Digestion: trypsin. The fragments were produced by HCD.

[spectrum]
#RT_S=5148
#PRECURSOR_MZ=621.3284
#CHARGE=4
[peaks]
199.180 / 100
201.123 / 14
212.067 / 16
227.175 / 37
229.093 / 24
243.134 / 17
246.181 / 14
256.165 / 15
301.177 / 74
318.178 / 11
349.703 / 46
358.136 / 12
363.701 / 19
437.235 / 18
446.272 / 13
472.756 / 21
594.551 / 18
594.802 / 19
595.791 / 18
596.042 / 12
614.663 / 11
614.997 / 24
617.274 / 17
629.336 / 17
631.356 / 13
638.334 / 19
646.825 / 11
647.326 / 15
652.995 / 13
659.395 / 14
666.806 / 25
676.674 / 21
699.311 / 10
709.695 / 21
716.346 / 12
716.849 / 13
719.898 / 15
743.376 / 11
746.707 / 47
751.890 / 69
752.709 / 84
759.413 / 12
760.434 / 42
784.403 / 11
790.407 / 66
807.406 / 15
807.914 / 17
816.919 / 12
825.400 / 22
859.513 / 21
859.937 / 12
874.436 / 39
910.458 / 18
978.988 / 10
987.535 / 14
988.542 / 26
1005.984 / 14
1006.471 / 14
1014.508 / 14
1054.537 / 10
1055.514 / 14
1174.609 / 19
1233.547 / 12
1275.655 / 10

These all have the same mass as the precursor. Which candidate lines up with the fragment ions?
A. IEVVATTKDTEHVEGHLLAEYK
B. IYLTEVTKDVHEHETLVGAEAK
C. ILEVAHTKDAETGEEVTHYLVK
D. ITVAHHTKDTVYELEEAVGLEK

ILEVAHTKDAETGEEVTHYLVK, option C. b and y ions matched to peaks: 2 for A, 2 for B, 18 for C and 3 for D.

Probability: 0.99
Assignments:
- y2, 246.181
- y5, 659.395
- y6, 760.434
- y7, 859.513
- y8, 988.542
- y10, 1174.609
- y11, 1275.655
- y11²⁺, 638.334
- y15²⁺, 859.937
- y16²⁺, 910.458
- y17²⁺, 978.988
- y17³⁺, 652.995
- y18²⁺, 1014.508
- y18³⁺, 676.674
- y19³⁺, 709.695
- y20³⁺, 752.709
- y21³⁺, 790.407
- b2, 227.175
- y11-H2O²⁺, 629.336
- y18-NH3²⁺, 1005.984
- y19-NH3²⁺, 1055.514
- a2, 199.180
- internal-VT, 201.123
- internal-LE, 243.134